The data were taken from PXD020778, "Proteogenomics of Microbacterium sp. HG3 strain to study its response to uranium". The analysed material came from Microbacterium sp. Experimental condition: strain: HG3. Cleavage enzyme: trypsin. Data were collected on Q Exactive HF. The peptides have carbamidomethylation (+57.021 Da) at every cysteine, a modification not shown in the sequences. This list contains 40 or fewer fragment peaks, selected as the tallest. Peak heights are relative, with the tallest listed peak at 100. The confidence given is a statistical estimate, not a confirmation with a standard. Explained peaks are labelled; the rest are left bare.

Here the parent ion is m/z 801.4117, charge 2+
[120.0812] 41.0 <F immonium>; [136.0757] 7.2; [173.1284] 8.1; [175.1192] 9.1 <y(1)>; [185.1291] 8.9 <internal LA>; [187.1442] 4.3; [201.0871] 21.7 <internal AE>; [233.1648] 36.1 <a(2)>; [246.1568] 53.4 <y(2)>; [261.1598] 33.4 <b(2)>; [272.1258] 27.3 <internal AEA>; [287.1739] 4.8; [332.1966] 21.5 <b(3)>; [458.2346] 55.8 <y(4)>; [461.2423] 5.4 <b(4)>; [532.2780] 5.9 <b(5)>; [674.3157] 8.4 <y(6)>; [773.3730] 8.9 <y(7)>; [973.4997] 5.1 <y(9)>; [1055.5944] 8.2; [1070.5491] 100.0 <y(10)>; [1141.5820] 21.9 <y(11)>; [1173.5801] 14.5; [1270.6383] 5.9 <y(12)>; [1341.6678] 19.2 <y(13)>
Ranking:
1. FLAEAPSIVTDPDAR	0.99
Mods: none
Calculated mass: 1600.8097 Da
Precursor mass error: -0.5 ppm
Bonds covered: 10 of 14
Measured neutral mass: 1600.809 Da
Residues the ladder does not order: F1-L2, S7-I8, T10-D11, P12-D13